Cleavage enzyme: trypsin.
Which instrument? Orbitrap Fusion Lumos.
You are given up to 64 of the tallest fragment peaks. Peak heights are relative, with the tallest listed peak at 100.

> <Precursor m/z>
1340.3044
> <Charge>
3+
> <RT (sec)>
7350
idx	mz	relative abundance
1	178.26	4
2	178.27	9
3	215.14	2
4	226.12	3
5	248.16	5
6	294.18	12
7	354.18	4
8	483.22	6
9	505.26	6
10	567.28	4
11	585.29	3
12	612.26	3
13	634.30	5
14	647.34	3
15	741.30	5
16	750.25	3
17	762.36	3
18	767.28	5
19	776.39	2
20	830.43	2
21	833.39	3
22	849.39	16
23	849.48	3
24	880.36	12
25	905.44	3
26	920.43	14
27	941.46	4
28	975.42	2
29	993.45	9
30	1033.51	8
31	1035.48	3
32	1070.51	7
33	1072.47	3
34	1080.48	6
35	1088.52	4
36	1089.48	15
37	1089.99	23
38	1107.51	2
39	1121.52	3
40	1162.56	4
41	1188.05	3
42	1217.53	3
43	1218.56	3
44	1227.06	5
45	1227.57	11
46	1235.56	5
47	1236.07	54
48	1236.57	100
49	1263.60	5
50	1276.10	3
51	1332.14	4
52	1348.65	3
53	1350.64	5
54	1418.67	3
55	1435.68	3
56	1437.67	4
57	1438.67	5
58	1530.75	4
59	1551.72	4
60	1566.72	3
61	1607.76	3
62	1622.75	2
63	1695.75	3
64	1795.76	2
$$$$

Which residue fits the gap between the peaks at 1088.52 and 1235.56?
The gap comes to 147.04. The residue that fits is methionine (M) with oxidation, residue mass 147.04.

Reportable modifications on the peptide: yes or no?
Yes, list oxidation on M11.

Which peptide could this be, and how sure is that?
ELVGDALDQFM(+15.99)ISLPPVPQQEEESSTELASQEQETK (very strong)

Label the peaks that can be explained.
215.14 -> a2; 226.12 -> internal PQ; 248.16 -> y2; 294.18 -> internal PPV; 354.18 -> internal PQQ; 483.22 -> internal PQQE; 505.26 -> y4; 567.28 -> b6-H2O; 585.29 -> b6; 612.26 -> internal PQQEE; 634.30 -> y5; 741.30 -> internal PQQEEE; 762.36 -> y6; 849.39 -> y7; 920.43 -> y8; 941.46 -> b9; 1033.51 -> y9; 1070.51 -> b10-H2O; 1080.48 -> y19-H2O++; 1088.52 -> b10; 1089.48 -> y19++; 1089.99 -> y19++ M+1; 1162.56 -> y10; 1227.06 -> y22-H2O++; 1227.57 -> y22-NH3++; 1235.56 -> b11; 1236.07 -> y22++; 1236.57 -> y22++ M+1; 1263.60 -> y11; 1348.65 -> b12; 1350.64 -> y12; 1435.68 -> b13; 1437.67 -> y13; 1438.67 -> y13 M+1; 1530.75 -> b14-H2O; 1566.72 -> y14; 1695.75 -> y15

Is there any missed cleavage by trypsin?
Missed sites: 0.

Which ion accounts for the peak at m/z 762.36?
The peak at m/z 762.36 belongs to y6, i.e. the last 6 residues (QEQETK), charge 1+.

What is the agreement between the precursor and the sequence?
Using the theoretical m/z of 1340.3036, one obtains an error of +0.6 ppm.